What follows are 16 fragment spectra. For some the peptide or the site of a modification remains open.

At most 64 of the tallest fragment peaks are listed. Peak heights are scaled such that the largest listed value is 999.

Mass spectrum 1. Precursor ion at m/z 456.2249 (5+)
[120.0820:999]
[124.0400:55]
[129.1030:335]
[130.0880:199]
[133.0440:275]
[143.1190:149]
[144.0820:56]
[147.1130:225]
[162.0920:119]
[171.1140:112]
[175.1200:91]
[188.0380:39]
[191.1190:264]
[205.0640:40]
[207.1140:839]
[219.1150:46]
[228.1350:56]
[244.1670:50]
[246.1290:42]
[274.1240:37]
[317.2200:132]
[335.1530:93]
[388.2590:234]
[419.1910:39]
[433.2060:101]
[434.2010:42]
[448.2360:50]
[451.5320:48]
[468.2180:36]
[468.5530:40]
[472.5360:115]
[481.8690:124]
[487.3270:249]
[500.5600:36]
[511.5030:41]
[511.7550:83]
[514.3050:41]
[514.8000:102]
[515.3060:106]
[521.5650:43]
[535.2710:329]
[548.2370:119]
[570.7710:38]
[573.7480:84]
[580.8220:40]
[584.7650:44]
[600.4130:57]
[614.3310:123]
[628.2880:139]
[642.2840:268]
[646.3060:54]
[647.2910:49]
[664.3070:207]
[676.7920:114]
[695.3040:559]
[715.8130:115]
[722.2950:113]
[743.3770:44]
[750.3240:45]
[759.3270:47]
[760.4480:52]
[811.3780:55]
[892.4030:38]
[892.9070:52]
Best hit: SFDDGNRDRPYGHC[Carbamidomethyl]LVAGLK 90%
PTMs: carbamidomethylation on C14
Molecular formula: C97H149N31O31S
Monoisotopic mass: 2276.0756 Da
Assigned peaks:
ion	m/z
immonium F	120.08
y1-H2O	129.10
y1-NH3	130.09
immonium C(cam)	133.04
y1	147.11
a2	207.11
VAG internal	228.14
y5^2	244.17
y3	317.22
y4	388.26
y5	487.33
y6	600.41
y13^2	743.38
b13-H2O^2	750.32
b13^2	759.33
y7	760.45

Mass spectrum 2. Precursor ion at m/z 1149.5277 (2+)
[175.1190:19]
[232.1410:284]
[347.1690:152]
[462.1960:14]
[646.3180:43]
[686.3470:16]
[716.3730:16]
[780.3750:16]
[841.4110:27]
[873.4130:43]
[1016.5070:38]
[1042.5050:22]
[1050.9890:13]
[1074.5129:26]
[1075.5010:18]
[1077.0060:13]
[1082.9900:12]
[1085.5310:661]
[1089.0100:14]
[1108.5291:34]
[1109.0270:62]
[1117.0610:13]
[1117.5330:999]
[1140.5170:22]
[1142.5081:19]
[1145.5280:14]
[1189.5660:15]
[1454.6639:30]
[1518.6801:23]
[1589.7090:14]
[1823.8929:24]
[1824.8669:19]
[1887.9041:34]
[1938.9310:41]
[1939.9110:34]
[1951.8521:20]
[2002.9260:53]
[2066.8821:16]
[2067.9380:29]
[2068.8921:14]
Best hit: LYM[Oxidation]EARPM[Oxidation]EEGLAEAIDDGR 90%
PTMs: oxidation on M3 and oxidation on M8
Molecular formula: C95H152N26O36S2
Monoisotopic mass: 2297.0304 Da
Taxon: Arabidopsis thaliana
Assigned peaks:
ion	m/z
y1	175.12
y2	232.14
y3	347.17
y4	462.20
y6	646.32
b6-CH4SO	716.37
b6	780.38
y16-CH4SO^2	841.41
y16^2	873.41
y10	1016.51
precursor-CH4SO^2	1117.53
precursor-H2O^2	1140.52
y14	1518.68
b18-CH4SO	2002.93

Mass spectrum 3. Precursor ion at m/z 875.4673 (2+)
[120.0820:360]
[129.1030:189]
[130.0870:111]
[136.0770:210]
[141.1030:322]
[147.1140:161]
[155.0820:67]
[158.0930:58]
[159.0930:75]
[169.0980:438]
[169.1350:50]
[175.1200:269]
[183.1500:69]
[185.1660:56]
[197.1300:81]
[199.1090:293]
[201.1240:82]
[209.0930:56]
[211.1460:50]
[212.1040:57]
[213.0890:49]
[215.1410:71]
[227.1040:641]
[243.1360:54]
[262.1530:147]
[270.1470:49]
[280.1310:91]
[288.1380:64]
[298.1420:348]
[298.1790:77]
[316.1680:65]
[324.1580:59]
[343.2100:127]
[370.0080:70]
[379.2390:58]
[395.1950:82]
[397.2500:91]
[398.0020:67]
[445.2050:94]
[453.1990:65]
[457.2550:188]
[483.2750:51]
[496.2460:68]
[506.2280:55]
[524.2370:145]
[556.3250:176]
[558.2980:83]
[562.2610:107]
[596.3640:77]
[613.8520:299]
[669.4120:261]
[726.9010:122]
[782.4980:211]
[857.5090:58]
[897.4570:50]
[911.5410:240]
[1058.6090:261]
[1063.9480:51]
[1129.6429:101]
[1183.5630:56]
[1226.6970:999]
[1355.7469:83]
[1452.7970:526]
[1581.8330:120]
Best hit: APEPEPAFEILVNPAR 99%
PTMs: none
Molecular formula: C80H124N20O24
Monoisotopic mass: 1748.9097 Da
Assigned peaks:
ion	m/z
immonium F	120.08
a2	141.10
y1-NH3	158.09
b2	169.10
y1	175.12
PE-CO internal	199.11
PE-H2O internal	209.09
NP internal	212.10
EI-CO internal	215.14
PE internal	227.10
EI internal	243.14
a3	270.15
b3-H2O	280.13
b3	298.14
PAF internal	316.17
PEP internal	324.16
y3	343.21
b4	395.20
PEPE internal	453.20
y4	457.26
a5	496.25
b5-H2O	506.23
b5	524.24
y5	556.33
PAFEI internal	558.30
y11^2	613.85
y6	669.41
y13^2	726.90
y7	782.50
y8	911.54
y9	1058.61
y10	1129.64
y11	1226.70
y12	1355.75
y13	1452.80
y14	1581.83

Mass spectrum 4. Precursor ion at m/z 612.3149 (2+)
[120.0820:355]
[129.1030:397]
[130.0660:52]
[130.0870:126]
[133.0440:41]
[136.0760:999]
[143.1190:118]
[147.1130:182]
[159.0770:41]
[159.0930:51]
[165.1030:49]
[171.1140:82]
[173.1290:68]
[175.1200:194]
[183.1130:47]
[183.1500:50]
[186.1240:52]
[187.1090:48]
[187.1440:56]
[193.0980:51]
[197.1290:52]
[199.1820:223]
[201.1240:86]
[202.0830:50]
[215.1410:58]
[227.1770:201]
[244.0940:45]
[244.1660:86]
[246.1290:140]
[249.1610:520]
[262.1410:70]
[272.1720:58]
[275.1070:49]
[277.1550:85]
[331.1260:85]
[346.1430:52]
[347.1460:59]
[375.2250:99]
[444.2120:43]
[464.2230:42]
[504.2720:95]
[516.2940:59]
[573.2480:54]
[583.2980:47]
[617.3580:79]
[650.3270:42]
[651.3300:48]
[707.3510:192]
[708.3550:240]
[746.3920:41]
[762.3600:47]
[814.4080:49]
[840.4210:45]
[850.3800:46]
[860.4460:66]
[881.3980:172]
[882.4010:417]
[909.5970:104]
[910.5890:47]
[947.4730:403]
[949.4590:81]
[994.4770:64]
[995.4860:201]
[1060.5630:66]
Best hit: YLSNELELDK 99%
PTMs: none
Molecular formula: C54H86N12O20
Monoisotopic mass: 1222.6081 Da
Assigned peaks:
ion	m/z
y1-H2O	129.10
y1-NH3	130.09
immonium Y	136.08
y1	147.11
a2	249.16
y2	262.14
b2	277.16
SNE internal	331.13
y3	375.23
LSNE internal	444.21
y4	504.27
y5	617.36
y6	746.39
y7	860.45
y8	947.47
y9	1060.56

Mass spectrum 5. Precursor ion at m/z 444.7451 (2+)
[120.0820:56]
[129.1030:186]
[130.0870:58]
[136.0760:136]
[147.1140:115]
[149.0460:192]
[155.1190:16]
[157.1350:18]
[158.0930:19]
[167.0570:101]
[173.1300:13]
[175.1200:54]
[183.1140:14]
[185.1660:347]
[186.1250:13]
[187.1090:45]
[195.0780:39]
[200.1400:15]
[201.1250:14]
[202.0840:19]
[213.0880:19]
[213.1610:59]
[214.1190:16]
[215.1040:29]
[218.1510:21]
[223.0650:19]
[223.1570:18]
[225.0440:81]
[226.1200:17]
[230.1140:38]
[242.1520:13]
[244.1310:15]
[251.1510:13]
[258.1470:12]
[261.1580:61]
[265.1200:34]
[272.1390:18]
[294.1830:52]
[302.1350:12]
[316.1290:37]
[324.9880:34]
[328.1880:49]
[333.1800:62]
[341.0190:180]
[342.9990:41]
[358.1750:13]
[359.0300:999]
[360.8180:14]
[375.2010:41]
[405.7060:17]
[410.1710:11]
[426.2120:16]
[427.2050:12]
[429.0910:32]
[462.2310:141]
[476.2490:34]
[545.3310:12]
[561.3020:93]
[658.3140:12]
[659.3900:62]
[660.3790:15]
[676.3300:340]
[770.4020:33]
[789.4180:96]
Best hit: VLDVSNNK 99%
PTMs: none
Molecular formula: C37H65N11O14
Monoisotopic mass: 887.4712 Da
Taxon: Arabidopsis thaliana
Assigned peaks:
ion	m/z
y1-H2O	129.10
y1-NH3	130.09
y1	147.11
a2	185.17
b2	213.16
y2-NH3	244.13
y2	261.16
DVS internal	302.14
SNN internal	316.13
b3	328.19
y3-NH3	358.18
y3	375.20
y4	462.23
y5	561.30
y6-H2O	658.31
y6	676.33
y7	789.42

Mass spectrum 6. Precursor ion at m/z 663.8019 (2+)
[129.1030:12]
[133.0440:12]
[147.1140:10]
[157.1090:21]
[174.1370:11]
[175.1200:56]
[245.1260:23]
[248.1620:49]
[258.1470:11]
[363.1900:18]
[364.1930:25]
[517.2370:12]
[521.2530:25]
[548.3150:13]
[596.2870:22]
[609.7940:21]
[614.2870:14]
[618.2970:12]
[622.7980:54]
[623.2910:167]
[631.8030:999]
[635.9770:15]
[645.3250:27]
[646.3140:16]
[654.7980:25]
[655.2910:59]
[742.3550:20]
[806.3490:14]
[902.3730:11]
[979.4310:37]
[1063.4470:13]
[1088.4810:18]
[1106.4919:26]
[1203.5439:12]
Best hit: RTM[Oxidation]NASEC[Carbamidomethyl]VSR 60%
Assigned peaks:
ion	m/z
immonium C(cam)	133.04
y1-H2O	157.11
y1	175.12
y2-NH3	245.13
y4	521.25
precursor-CH4SO^2	631.80
precursor-H2O^2	654.80
precursor-NH3^2	655.29
b7	806.35
b8-CH4SO	902.37
b10-CH4SO	1088.48
y10-CH4SO	1106.49

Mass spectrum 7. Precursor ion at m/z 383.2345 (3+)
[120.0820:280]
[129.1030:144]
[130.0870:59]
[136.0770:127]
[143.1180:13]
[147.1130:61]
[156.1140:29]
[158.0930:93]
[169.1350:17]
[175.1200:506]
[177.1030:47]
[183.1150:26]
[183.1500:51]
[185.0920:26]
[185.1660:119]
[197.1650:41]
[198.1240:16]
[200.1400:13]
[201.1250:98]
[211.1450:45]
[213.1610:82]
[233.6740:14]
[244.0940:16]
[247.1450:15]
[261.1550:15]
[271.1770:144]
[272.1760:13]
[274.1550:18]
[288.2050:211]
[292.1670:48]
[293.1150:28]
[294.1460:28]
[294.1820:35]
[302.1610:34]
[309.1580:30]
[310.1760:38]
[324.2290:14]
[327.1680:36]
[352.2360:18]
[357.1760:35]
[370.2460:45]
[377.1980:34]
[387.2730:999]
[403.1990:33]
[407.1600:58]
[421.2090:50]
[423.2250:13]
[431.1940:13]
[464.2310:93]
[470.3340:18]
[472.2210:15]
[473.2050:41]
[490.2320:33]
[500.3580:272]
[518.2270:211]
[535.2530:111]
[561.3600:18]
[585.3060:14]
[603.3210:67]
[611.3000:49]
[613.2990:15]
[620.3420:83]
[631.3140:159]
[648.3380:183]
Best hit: KYENLIVLR 99%
PTMs: none
Molecular formula: C53H90N14O14
Monoisotopic mass: 1146.6761 Da
Assigned peaks:
ion	m/z
immonium Y	136.08
y1-NH3	158.09
y1	175.12
IV-CO internal	185.17
IV internal	213.16
EN internal	244.09
y2-NH3	271.18
b2-H2O	274.16
y2	288.21
b2	292.17
YE internal	293.12
ENL internal	357.18
y3-NH3	370.25
y3	387.27
b3-H2O	403.20
YEN internal	407.16
b3	421.21
y4	500.36
b4-NH3	518.23
b4	535.25
a5	620.34
b5-NH3	631.31
b5	648.34

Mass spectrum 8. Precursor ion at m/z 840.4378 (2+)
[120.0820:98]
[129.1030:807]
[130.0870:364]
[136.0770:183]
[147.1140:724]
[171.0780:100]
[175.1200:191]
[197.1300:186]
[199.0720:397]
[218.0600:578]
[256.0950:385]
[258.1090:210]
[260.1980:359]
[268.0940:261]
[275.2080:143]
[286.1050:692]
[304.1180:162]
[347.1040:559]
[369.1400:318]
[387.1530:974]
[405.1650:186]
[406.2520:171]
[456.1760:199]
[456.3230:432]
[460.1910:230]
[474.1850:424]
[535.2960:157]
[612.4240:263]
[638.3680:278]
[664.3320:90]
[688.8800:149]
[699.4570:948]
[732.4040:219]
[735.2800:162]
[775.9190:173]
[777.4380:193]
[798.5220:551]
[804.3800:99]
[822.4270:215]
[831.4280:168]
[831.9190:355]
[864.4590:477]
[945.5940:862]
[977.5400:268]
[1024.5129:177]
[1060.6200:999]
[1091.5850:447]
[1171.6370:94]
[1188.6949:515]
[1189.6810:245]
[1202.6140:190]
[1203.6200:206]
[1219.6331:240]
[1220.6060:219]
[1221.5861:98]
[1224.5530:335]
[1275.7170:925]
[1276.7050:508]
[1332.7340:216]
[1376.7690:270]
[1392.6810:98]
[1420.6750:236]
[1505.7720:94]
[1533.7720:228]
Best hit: [Acetyl]-SSSTSQDFVSRPVIK 99%
PTMs: acetylation on the N-terminus
Molecular formula: C72H118N20O26
Monoisotopic mass: 1678.8526 Da
Assigned peaks:
ion	m/z
immonium F	120.08
y1-H2O	129.10
y1-NH3	130.09
y1	147.11
PV internal	197.13
b2-H2O	199.07
y2	260.20
b3-H2O	286.11
b3	304.12
b4-H2O	387.15
b4	405.17
y4	456.32
b5-H2O	474.19
y5	612.42
y11^2	638.37
y12^2	688.88
y6	699.46
y13^2	732.40
b7	735.28
y14^2	775.92
y7	798.52
precursor-H2O^2	831.43
precursor-NH3^2	831.92
y8	945.59
y9	1060.62
y10-NH3	1171.64
y10	1188.69
b11	1224.55
y11	1275.72
y12	1376.77
a13	1392.68
b13	1420.68
a14	1505.77
b14	1533.77

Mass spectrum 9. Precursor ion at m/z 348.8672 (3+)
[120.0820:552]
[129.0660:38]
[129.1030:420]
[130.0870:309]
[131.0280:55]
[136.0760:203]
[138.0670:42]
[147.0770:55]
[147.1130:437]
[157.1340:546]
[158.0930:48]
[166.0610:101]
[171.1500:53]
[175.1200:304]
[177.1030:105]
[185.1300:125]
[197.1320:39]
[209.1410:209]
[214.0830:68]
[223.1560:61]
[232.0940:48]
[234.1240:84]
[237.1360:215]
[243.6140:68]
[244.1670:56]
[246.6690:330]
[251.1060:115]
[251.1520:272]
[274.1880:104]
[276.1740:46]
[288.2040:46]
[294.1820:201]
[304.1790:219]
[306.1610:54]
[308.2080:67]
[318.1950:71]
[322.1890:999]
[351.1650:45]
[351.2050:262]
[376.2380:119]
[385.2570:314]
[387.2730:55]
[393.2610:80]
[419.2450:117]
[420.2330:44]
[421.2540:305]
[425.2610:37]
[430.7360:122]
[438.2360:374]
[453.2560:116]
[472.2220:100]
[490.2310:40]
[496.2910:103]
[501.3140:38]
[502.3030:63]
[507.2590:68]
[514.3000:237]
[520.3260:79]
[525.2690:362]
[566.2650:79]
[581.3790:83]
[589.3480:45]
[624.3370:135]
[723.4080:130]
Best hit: AIHVVSSGFK 99%
PTMs: none
Molecular formula: C48H77N13O13
Monoisotopic mass: 1043.5764 Da
Assigned peaks:
ion	m/z
immonium F	120.08
y1-H2O	129.10
y1-NH3	130.09
y1	147.11
a2	157.13
b2	185.13
HV-CO internal	209.14
SSG-H2O internal	214.08
IH-CO internal	223.16
SSG internal	232.09
HV internal	237.14
IH internal	251.15
y2-H2O	276.17
y2	294.18
b6^2	304.18
b3	322.19
y3	351.21
a4	393.26
b4	421.25
y8^2	430.74
y4	438.24
y5-H2O	507.26
b5	520.33
y5	525.27
b6-H2O	589.35
y6	624.34
y7	723.41

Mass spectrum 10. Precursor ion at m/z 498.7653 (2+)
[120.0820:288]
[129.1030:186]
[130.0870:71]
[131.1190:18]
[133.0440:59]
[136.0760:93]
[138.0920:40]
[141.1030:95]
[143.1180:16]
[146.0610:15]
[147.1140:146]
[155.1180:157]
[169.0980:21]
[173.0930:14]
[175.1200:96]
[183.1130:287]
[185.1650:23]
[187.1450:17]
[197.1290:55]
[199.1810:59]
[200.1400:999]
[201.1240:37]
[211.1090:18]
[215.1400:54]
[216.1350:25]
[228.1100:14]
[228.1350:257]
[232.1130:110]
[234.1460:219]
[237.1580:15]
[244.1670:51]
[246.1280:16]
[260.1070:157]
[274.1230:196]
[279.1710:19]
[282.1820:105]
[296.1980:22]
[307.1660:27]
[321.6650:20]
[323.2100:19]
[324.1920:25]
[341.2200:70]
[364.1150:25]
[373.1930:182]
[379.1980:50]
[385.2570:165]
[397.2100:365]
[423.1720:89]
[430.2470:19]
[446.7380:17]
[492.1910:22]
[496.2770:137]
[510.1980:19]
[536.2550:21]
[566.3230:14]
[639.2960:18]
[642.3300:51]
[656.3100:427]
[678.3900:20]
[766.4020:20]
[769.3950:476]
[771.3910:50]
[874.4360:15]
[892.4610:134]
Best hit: NLIC[Carbamidomethyl]VYSK 99%
PTMs: carbamidomethylation on C4
Molecular formula: C44H73N11O13S
Monoisotopic mass: 995.5110 Da
Assigned peaks:
ion	m/z
y1-H2O	129.10
y1-NH3	130.09
immonium C(cam)	133.04
immonium Y	136.08
y1	147.11
a2	200.14
b2-NH3	211.11
y2-H2O	216.14
b2	228.14
C[Carbamidomethyl]V-CO internal	232.11
y2	234.15
IC[Carbamidomethyl]-CO internal	246.13
C[Carbamidomethyl]V internal	260.11
IC[Carbamidomethyl] internal	274.12
b3-H2O	323.21
b3-NH3	324.19
b3	341.22
IC[Carbamidomethyl]V internal	373.19
y3-H2O	379.20
y3	397.21
C[Carbamidomethyl]VY internal	423.17
y4	496.28
IC[Carbamidomethyl]VY internal	536.26
y5	656.31
y6	769.40

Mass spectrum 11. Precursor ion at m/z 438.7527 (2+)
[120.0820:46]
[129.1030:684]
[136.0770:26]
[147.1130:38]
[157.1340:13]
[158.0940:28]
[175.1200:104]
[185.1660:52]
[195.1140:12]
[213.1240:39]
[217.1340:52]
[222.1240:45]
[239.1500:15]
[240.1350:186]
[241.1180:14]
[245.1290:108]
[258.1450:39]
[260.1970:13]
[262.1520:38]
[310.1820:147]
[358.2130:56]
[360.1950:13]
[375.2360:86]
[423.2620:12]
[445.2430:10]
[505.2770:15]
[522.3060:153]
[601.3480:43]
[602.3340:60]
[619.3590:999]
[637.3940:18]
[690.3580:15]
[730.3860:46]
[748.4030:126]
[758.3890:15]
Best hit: KEPFLSR 99%
PTMs: none
Molecular formula: C40H65N11O11
Monoisotopic mass: 875.4865 Da
Assigned peaks:
ion	m/z
immonium F	120.08
y1-NH3	158.09
y1	175.12
b2-H2O	240.14
b2-NH3	241.12
y2-NH3	245.13
b2	258.15
y2	262.15
y5^2	310.18
y3-NH3	358.21
y3	375.24
PFLS internal	445.24
y4-NH3	505.28
y4	522.31
y5-H2O	601.35
y5-NH3	602.33
y5	619.36
y6-H2O	730.39
y6	748.40

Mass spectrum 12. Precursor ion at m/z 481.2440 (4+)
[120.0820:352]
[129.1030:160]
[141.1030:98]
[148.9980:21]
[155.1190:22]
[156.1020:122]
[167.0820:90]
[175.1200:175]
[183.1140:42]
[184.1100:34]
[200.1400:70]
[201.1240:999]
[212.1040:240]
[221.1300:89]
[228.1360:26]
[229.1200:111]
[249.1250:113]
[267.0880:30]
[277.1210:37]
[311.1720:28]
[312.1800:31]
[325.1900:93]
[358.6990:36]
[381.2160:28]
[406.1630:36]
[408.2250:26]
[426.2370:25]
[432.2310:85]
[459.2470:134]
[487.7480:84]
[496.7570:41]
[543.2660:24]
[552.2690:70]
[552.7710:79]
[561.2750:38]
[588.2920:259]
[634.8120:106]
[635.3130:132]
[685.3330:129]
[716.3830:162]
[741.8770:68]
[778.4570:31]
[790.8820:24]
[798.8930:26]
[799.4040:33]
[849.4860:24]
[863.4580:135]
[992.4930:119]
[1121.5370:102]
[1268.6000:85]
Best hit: DIPNLTFEEFKEFHR 99%
PTMs: none
Molecular formula: C89H128N22O26
Monoisotopic mass: 1920.9370 Da
Assigned peaks:
ion	m/z
immonium F	120.08
y1	175.12
PN-CO internal	184.11
NL-CO internal	200.14
a2	201.12
PN internal	212.10
TF-CO internal	221.13
NL internal	228.14
b2	229.12
TF internal	249.13
FE internal	277.12
y2	312.18
IPN internal	325.19
y5^2	358.70
FEE internal	406.16
PNLT internal	426.24
y6^2	432.23
y3	459.25
y7-H2O^2	487.75
y7^2	496.76
y8-H2O^2	552.27
y8-NH3^2	552.77
y8^2	561.28
y4	588.29
y9^2	634.81
y9^2 13C	635.31
y10^2	685.33
y5	716.38
y11^2	741.88
y12^2	798.89
y6	863.46
y7	992.49
y8	1121.54
y9	1268.60

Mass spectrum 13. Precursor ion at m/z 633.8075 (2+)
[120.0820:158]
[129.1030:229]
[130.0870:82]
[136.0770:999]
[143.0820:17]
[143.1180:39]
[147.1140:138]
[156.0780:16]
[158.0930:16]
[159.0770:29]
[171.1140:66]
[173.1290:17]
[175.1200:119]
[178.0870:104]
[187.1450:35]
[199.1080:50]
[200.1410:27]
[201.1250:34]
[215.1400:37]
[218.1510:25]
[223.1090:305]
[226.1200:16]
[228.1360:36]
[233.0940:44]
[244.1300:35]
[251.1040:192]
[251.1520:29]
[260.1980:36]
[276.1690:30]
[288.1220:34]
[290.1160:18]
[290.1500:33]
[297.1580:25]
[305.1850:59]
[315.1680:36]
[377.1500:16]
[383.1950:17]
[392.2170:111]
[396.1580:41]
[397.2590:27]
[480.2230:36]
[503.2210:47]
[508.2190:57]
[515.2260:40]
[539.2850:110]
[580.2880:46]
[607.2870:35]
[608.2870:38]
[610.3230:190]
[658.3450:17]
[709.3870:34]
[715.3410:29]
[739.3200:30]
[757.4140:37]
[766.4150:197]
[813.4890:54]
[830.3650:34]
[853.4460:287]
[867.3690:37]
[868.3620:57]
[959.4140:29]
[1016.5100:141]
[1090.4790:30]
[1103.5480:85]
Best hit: YSYSGVAFSSAK 99%
PTMs: none
Molecular formula: C58H83N13O19
Monoisotopic mass: 1265.5928 Da
Assigned peaks:
ion	m/z
immonium F	120.08
y1-H2O	129.10
y1-NH3	130.09
immonium Y	136.08
VA-CO internal	143.12
y1	147.11
SA internal	159.08
VA internal	171.11
y2-H2O	200.14
y2-NH3	201.13
y2	218.15
a2	223.11
SGV-H2O internal	226.12
GVA internal	228.14
b2-H2O	233.09
SGV internal	244.13
b2	251.10
y3	305.19
SGVA internal	315.17
y4	392.22
b3-H2O	396.16
y5	539.29
y6	610.32
y7	709.39
y8	766.42
y9	853.45
y10	1016.51
y11	1103.55

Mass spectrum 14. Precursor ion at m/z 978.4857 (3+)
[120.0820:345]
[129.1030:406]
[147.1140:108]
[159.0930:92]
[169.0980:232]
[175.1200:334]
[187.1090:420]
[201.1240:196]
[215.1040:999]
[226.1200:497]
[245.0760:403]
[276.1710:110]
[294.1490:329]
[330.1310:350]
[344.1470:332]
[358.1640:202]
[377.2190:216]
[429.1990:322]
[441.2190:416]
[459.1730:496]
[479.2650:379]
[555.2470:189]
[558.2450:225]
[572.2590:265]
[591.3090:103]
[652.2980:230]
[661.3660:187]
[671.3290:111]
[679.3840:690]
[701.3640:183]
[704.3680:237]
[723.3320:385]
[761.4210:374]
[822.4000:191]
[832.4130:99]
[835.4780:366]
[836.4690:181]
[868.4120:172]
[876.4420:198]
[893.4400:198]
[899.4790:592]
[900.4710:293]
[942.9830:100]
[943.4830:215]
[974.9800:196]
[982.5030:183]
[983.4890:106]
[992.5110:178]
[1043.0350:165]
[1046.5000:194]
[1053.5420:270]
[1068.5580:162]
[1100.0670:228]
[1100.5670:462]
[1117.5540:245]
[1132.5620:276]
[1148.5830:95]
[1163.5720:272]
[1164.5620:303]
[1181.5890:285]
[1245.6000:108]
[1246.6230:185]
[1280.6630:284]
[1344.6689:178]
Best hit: VDVDELNTVAEEFKVQAM[Oxidation]PTFIFM[Oxidation]K 99%
PTMs: oxidation on M18 and oxidation on M24
Molecular formula: C132H205N29O42S2
Monoisotopic mass: 2932.4238 Da
Taxon: Arabidopsis thaliana
Assigned peaks:
ion	m/z
immonium F	120.08
y1-H2O	129.10
y1	147.11
a2	187.11
b2	215.10
y2	294.15
DVD internal	330.13
VDE internal	344.15
DEL internal	358.16
y3-CH4SO	377.22
b4	429.20
y3	441.22
DVDE internal	459.17
b5	558.25
b6	671.33
y5	701.36
y7-CH4SO	835.48
b8-H2O	868.41
y7	899.48
y16-CH4SO^2	942.98
y16-CH4SO^2 13C	943.48
y16^2	974.98
y8	1046.50
y9-CH4SO	1053.54
y9	1117.55
b21-H2O^2	1181.59
y10	1245.60
y11	1344.67

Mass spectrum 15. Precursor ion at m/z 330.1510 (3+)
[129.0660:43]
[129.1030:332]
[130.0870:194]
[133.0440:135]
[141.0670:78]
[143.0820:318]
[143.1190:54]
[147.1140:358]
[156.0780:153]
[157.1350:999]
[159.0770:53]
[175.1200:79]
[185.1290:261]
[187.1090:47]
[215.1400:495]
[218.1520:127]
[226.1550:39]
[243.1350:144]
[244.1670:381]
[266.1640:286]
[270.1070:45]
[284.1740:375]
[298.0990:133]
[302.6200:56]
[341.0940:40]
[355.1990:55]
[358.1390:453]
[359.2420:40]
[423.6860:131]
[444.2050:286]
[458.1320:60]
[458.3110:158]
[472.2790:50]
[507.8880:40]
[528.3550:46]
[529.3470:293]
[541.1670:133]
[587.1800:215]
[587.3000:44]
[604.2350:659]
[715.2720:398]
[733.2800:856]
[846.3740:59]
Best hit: AALEC[Carbamidomethyl]C[Carbamidomethyl]HK 99%
PTMs: carbamidomethylation on C5 and carbamidomethylation on C6
Molecular formula: C39H65N13O13S2
Monoisotopic mass: 987.4266 Da
Assigned peaks:
ion	m/z
y1-H2O	129.10
y1-NH3	130.09
immonium C(cam)	133.04
b2	143.08
y1	147.11
AL-CO internal	157.14
AL internal	185.13
LE-CO internal	215.14
LE internal	243.14
y2-H2O	266.16
y2	284.17
C[Carbamidomethyl]H internal	298.10
y4^2	302.62
y5-H2O^2	358.14
y6^2	423.69
y3	444.21
C[Carbamidomethyl]C[Carbamidomethyl]H internal	458.13
y4	604.24
y5-H2O	715.27
y5	733.28
y6	846.37

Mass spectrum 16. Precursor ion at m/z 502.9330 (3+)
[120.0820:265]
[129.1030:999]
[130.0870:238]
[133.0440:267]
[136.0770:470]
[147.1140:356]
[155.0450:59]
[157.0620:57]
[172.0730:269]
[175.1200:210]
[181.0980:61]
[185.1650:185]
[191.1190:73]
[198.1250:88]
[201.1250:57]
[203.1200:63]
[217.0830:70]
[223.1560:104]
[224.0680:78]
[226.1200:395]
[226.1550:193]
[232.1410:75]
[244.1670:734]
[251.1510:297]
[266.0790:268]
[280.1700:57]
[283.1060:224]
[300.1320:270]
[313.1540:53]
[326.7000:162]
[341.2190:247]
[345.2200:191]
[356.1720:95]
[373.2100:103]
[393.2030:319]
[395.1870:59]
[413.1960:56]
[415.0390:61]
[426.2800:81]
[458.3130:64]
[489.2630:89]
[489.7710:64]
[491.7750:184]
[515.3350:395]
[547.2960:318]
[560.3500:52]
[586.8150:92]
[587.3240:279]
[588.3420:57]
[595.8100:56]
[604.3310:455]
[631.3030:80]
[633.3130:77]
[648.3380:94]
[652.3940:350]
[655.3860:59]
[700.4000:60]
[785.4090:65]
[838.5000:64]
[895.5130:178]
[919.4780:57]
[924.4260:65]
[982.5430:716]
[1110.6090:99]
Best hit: NGQPQSGSVHGLLGR 99%
PTMs: none
Molecular formula: C62H103N23O21
Monoisotopic mass: 1505.7699 Da
Assigned peaks:
ion	m/z
b2-NH3	155.05
b2	172.07
y1	175.12
y2	232.14
b3-NH3	283.11
b3	300.13
PQS internal	313.15
y6^2	326.70
GLLG internal	341.22
y3	345.22
y4	458.31
y10^2	491.78
y5	515.34
y11-NH3^2	547.30
y12-NH3^2	595.81
y12^2	604.33
y6	652.39
y8	838.50
y9	895.51
y10	982.54
y11	1110.61

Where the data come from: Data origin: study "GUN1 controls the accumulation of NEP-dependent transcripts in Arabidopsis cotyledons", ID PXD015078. The sample under study is from Arabidopsis thaliana. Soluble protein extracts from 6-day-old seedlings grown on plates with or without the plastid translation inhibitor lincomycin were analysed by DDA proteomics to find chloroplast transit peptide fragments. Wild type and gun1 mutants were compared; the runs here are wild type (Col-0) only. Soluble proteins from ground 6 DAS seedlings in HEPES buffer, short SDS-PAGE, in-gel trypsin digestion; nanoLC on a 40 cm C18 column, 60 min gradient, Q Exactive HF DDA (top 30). Digest: trypsin.